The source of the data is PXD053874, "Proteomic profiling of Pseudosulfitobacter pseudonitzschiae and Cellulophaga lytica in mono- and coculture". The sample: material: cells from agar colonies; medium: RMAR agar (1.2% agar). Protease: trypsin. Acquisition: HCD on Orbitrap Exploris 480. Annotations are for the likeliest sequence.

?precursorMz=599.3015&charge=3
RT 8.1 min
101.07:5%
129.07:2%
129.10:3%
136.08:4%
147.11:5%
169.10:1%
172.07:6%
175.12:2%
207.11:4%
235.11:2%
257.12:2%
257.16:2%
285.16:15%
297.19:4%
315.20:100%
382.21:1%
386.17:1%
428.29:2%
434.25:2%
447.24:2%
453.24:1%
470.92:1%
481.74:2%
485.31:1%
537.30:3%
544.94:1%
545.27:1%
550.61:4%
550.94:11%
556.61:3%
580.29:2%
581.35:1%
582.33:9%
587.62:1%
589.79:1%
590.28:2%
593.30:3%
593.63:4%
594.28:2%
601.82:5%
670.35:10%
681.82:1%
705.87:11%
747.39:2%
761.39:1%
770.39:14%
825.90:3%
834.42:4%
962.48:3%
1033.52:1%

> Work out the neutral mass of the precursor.
1794.883 Da, calculated as (m/z − 1.00728) × 3.

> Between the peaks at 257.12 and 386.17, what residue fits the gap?
They sit 129.05 apart, and that matches glutamate (E) (residue mass 129.04).

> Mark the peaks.
175.12: y1 +R
434.25: y3 +MK
747.39: y6 +PTD
537.30: y9 2+ +AVR
601.82: y10 2+ +E
670.35: y11 2+ +H
705.87: y12 2+ +A
770.39: y13 2+ +E
834.42: y14 2+ +Q
556.61: y14 3+
580.29: y15 3+ +A
129.07: b2 +GA
257.12: b3 +Q
386.17: b4 +E
681.82: b13 2+
761.39: y13-H2O 2+
825.90: y14-NH3 2+
101.07: a2
593.30: precursor-H2O 3+
593.63: precursor-NH3 3+

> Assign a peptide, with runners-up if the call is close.
GAQEAHEAVRPTDMKR
Assignment confidence: high